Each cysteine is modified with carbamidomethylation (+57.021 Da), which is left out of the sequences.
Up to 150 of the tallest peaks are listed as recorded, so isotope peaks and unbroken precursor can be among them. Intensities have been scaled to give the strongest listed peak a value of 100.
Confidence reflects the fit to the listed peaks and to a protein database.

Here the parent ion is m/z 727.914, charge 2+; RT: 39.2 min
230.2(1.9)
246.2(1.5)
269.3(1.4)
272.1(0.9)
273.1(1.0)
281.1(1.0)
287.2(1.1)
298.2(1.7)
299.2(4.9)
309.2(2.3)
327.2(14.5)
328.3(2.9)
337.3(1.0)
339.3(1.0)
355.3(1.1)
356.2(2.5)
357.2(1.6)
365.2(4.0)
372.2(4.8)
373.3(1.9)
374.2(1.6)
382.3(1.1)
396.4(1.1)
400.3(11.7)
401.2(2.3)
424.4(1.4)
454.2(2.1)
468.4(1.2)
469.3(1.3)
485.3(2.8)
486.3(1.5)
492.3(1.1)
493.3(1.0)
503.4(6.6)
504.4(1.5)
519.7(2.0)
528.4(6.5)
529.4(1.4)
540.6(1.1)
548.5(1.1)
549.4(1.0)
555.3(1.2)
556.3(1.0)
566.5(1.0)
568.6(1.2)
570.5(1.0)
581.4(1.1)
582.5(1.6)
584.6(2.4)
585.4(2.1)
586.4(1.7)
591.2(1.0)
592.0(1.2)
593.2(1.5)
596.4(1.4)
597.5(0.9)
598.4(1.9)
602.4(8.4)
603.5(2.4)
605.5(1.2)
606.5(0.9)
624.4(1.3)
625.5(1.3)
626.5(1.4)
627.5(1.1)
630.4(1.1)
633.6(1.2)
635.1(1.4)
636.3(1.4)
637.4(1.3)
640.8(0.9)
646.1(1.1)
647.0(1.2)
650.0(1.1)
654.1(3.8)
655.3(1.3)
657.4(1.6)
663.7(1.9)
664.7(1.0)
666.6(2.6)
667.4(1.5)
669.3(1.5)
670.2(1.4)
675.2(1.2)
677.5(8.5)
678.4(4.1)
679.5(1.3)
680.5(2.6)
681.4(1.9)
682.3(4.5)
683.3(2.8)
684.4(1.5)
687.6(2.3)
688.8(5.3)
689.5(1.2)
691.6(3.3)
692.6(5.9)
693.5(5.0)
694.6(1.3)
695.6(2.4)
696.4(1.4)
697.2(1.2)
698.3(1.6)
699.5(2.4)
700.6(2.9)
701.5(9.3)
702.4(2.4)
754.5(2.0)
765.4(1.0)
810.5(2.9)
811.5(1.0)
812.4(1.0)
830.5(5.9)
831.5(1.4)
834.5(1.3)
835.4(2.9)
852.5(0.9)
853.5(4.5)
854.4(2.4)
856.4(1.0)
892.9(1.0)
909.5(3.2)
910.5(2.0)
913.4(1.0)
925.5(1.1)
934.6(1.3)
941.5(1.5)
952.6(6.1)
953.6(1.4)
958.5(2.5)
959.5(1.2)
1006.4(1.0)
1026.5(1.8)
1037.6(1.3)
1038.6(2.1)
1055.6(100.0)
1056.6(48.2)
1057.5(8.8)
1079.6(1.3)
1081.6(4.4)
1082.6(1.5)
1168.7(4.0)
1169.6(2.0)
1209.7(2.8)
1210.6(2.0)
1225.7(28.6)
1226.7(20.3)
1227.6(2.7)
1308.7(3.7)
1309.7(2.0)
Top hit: TKGLPQEVVEQVK, almost certain, 99%
Monoisotopic mass: 1453.8140 Da
Share of listed intensity explained: 60%
Bonds covered: 12 of 12
Protein: pyruvate, phosphate dikinase (TCDM_00696, V5BBD4)
Residues whose order the peaks leave open: none
Marked peaks: y3-H2O+ (356.2) | a4+ (372.2) | b4+ (400.3) | b4+ isotope (401.2) | y4-H2O+ (485.3) | y4+ (503.4) | y4+ isotope (504.4) | y9++ (528.4) | y5+ (602.4) | y5+ isotope (603.5) | y12++ (677.5) | y6+ (701.5) | y6+ isotope (702.4) | y7+ (830.5) | y7+ isotope (831.5) | b8-H2O+ (835.4) | b8+ (853.5) | b8+ isotope (854.4) | b9+ (952.6) | b9+ isotope (953.6) | y8+ (958.5) | y8+ isotope (959.5) | y9-NH3+ (1038.6) | y9+ (1055.6) | y9+ isotope (1056.6) | b10+ (1081.6) | b10+ isotope (1082.6) | y10+ (1168.7) | y10+ isotope (1169.6) | b11+ (1209.7) | b11+ isotope (1210.6) | y11+ (1225.7) | y11+ isotope (1226.7) | b12+ (1308.7) | b12+ isotope (1309.7)

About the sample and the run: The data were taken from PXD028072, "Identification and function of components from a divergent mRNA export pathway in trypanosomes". Species sampled: Trypanosoma cruzi Dm28c. Sample conditions: strain: Dm28c; genotype: wild type. Enzyme used for proteolysis: trypsin. The peptides were measured on LTQ Orbitrap XL ETD. Fragment tolerance: 0.5 m/z.